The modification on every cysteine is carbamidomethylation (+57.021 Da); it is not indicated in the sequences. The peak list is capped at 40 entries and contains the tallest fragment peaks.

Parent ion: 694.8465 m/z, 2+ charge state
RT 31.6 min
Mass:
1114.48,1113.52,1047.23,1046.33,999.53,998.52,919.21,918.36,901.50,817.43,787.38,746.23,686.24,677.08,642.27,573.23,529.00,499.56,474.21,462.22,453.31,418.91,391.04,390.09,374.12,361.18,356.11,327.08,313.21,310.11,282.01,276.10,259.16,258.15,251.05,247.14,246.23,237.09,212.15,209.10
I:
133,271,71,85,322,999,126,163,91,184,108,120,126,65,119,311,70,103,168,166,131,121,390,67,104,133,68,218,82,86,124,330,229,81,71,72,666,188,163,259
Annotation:
ion	m/z
y2	246.23
y3	361.18
y4	474.21
y5	573.23
y7	787.38
y8	901.50
y9	998.52
y10	1113.52
b2	276.10
b3	391.04
b2-18	258.15
b2-17	259.16
b3-17	374.12
y9+i	999.53
y10+i	1114.48
Proposed peptide: M[Oxidation]QDPNTIVIDAR [0.99]
Chemical formula: C57H97N17O21S | Calculated monoisotopic mass: 1387.6766 Da | Bonds covered: 8 of 11 | From protein: tRNA uridine(34) hydroxylase (trhO, O31457) | Organism: Bacillus subtilis | Observed mass: 1387.678 Da | Order taken from the database: M1-Q2, T6-I7, A11-R12

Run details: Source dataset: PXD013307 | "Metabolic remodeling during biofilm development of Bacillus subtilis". Sample origin: Bacillus subtilis subsp. subtilis NCIB 3610 = ATCC 6051 = DSM 10. The digesting enzyme was trypsin. Fragmented using HCD. Expect fragment mass errors of up to 0.5 m/z.